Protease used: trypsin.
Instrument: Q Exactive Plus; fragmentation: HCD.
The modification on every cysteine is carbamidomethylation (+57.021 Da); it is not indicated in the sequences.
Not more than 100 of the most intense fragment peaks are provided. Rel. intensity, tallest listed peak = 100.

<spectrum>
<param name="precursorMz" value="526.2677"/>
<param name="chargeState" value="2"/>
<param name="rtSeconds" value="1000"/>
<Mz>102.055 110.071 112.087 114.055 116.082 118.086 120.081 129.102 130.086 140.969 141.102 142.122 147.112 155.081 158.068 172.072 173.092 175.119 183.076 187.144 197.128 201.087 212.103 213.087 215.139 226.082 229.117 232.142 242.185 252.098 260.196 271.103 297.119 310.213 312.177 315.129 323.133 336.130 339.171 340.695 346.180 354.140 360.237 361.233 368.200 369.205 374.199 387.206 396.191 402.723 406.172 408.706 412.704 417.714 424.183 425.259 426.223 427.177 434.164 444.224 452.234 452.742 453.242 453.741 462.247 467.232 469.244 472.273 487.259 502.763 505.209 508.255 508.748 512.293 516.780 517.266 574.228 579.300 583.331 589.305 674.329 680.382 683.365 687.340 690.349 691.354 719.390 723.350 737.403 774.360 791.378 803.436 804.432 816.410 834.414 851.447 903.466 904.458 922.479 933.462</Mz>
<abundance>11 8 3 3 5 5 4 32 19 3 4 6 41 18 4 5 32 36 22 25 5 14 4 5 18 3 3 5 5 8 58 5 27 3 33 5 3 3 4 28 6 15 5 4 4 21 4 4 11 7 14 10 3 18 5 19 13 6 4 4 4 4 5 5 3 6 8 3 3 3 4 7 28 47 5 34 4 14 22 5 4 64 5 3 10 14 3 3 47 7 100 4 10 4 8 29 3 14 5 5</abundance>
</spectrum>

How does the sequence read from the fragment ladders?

Converting the precursor at m/z 526.2677 (2+) to neutral mass gives 1050.521 Da.

y series from the C-terminal end, starting value H2O + H+ (19.018):
y1 175.119: +156.101 = R
y2 312.177: +137.058 = H
y3 425.259: +113.082 = L/I
y4 512.293: +87.034 = S
y5 583.331: +71.038 = A
y6 680.382: +97.051 = P
y7 737.403: +57.021 = G
y8 851.447: +114.044 = N
y9 922.479: +71.032 = A
Interval from the last y ion to the full peptide (MH+): 129.05 = E

From a start of one proton (1.007), the b ions read from the N-terminal end:
b2 201.087: +200.080 = a gap consistent with A + E
b3 315.129: +114.042 = N

The matched sequence, EANGPASLHR, has a theoretical mass of 1050.521 Da. Telling L from I takes more than these masses.

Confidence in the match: 99%
Interpreted peaks:
- 175.12: y1
- 312.18: y2
- 425.26: y3
- 512.29: y4
- 583.33: y5
- 680.38: y6
- 340.70: y6++
- 737.40: y7
- 369.21: y7++
- 851.45: y8
- 426.22: y8++
- 922.48: y9
- 201.09: b2
- 315.13: b3
- 719.39: y7-H2O
- 834.41: y8-NH3
- 417.71: y8-NH3++
- 452.74: y9-H2O++
- 183.08: b2-H2O
- 297.12: b3-H2O
- 354.14: b4-H2O
- 102.06: a1
- 173.09: a2
- 517.27: p-H2O++
- 155.08: int(GP)
- 172.07: int(NG)
- 110.07: Imm-H
- 112.09: Imm-R-NH3